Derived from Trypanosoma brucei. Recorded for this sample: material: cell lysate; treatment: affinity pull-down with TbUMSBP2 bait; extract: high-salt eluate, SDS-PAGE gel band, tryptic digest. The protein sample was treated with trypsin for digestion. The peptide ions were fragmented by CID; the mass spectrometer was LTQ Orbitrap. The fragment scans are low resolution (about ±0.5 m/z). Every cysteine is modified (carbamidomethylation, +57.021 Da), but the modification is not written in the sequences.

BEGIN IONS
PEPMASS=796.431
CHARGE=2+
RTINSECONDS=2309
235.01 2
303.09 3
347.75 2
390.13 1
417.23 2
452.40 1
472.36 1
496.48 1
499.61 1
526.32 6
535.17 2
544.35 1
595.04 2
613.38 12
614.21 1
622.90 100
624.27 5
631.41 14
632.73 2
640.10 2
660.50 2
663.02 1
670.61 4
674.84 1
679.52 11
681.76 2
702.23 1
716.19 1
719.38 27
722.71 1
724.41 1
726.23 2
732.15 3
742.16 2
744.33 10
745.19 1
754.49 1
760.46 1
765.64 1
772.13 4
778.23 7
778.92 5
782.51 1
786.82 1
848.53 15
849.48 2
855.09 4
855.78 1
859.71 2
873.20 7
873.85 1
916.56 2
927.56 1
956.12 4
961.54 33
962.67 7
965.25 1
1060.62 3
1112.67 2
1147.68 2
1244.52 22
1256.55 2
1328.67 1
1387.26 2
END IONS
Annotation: y7 719.38, y8 +E 848.53, y9 +I 961.54, y10 +V 1060.62, y12 +PS 1244.52, y12^2 622.90, y13^2 +I 679.52, b6 631.41, b7 +I 744.33, y13-H2O^2 670.61, b6-H2O 613.38, b6-H2O+i 614.21, b7+i 745.19, y8+i 849.48, y9+i 962.67
Potential peptides:
- SFIPSVIEPSFGVGR | confident
PTMs: none; Chemical formula: C74H114N18O21; Monoisotopic mass: 1590.8406 Da; Residues the ladder does not order: S1-F2, P4-S5, P9-R15